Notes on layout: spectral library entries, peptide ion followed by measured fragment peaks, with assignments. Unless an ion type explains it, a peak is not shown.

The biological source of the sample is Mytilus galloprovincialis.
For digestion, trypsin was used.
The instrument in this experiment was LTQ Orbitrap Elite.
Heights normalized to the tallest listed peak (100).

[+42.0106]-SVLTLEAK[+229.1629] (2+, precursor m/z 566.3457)
211.1076 100 b2-H2O
229.1181 29 b2
230.1706 24 whole tag
342.2028 17 b3
376.2757 47 y1
425.2378 20 b4-H2O
447.3120 93 y2
576.3551 96 y3
689.4429 33 y4
790.4904 33 y5
Match confidence: 99%

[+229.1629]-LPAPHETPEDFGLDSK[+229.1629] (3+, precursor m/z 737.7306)
110.0710 12 imm(H)
120.0807 7 imm(F)
141.1022 6 internal-PA-CO
169.0970 9 internal-PA
199.1079 4 internal-TP
207.1241 8 internal-PH-CO
227.1031 4 internal-PE
230.1701 38 whole tag
235.1187 12 internal-PH
315.2593 8 a1
342.1293 11 internal-PED
343.2542 22 b1
364.1609 4 internal-PHE
376.2755 12 y1
403.2081 3 internal-PAPH
440.3065 5 b2
463.3075 19 y2
483.3487 10 a3
511.3438 100 b3
578.3350 15 y3
608.3979 7 b4
691.4190 5 y4
717.4617 4 a5
745.4564 6 b5
748.4407 10 y5
846.5022 2 a6
874.4937 5 b6
895.5088 10 y6
1010.5334 7 y7
1121.5682 2 y8-H2O
1139.5767 3 y8
1236.6282 9 y9
Match confidence: 99%